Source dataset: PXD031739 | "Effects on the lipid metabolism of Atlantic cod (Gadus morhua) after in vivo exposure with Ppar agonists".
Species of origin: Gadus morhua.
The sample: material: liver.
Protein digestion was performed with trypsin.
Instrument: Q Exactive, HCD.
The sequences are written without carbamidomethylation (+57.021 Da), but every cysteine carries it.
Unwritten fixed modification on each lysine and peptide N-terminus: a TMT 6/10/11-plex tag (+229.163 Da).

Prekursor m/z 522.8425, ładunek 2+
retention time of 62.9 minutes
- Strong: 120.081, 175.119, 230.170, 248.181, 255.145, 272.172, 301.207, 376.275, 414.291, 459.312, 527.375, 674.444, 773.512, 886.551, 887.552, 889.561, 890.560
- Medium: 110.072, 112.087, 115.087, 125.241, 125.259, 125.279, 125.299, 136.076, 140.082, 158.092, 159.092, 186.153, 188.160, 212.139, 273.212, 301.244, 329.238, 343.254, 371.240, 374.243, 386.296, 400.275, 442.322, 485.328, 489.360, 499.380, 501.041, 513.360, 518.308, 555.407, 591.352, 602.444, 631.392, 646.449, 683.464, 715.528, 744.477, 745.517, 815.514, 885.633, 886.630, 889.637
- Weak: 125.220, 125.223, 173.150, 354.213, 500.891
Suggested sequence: ALIFVPR
ID confidence: fairly confident
Competing matches: AILFVPR - doubtful
Leucine and isoleucine cannot be told apart here.
Modifications: only the fixed ones; Elemental formula: C48[13C]4H86N11[15N]O10; Calculated monoisotopic mass: 1043.6694 Da; Measured neutral mass: 1043.670 Da; Residues the ladder does not order: none
Annotation (top candidate):
| m/z | ion |
|---|---|
| 175.119 | y1 |
| 272.172 | y2 |
| 371.240 | y3 |
| 518.308 | y4 |
| 631.392 | y5 |
| 744.477 | y6 |
| 301.207 | b1 |
| 414.291 | b2 |
| 527.375 | b3 |
| 674.444 | b4 |
| 773.512 | b5 |
| 158.092 | y1-NH3 |
| 255.145 | y2-NH3 |
| 354.213 | y3-NH3 |
| 273.212 | a1 |
| 386.296 | a2 |
| 499.380 | a3 |
| 646.449 | a4 |
| 745.517 | a5 |
| 374.243 | internal-LIF |
| 112.087 | immonium R-NH3 |
| 120.081 | immonium F |
| 230.170 | tag ion |